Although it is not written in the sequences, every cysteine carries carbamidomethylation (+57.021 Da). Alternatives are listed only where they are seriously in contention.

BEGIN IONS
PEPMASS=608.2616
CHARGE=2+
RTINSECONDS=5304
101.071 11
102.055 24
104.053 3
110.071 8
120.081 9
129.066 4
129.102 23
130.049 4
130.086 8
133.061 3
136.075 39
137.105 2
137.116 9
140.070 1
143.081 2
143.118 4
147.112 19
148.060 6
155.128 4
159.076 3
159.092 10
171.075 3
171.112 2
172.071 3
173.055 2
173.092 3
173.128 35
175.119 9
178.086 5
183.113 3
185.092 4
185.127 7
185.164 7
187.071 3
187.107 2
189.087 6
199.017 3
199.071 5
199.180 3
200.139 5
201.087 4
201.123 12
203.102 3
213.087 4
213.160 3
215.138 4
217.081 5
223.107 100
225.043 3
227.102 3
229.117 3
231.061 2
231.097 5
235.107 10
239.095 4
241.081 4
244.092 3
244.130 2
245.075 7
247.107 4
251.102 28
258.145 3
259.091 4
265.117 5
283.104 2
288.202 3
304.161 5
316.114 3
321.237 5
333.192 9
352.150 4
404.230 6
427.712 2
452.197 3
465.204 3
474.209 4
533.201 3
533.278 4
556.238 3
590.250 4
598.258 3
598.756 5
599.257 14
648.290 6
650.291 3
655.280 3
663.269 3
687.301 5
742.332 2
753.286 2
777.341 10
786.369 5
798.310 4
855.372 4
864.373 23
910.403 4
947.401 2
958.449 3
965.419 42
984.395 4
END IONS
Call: SYTSEDEAWK - 0.99
Chemical formula: C53H74N12O21; Theoretical neutral mass: 1214.5091 Da; Error: -0.4 ppm; Backbone bonds with an ion: 6 of 9; Measured neutral mass: 1214.509 Da; Residues whose order the peaks leave open: S1-Y2, E5-E7
Matched peaks:
- 147.112: y_1
- 333.192: y_2
- 404.230: y_3
- 777.341: y_6
- 864.373: y_7
- 965.419: y_8
- 251.102: b_2
- 352.150: b_3
- 129.102: y_1-H2O
- 130.086: y_1-NH3
- 947.401: y_8-H2O
- 474.209: y_8-H2O 2+
- 223.107: a_2
- 599.257: p-H2O 2+
- 171.075: int. TS-H2O
- 173.092: int. EA-CO
- 189.087: int. TS
- 199.071: int. SE-H2O
- 201.087: int. EA
- 217.081: int. SE
- 245.075: int. ED
- 247.107: int. YT-H2O
- 265.117: int. YT
- 316.114: int. DEA
- 102.055: immonium E
- 136.075: immonium Y
- 159.092: immonium W

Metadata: The origin of the sample is Homo sapiens. Experimental condition: material: breast tumour tissue (FFPE) spiked with super-SILAC mix. The digestion used trypsin. Note that fragmentation was by HCD.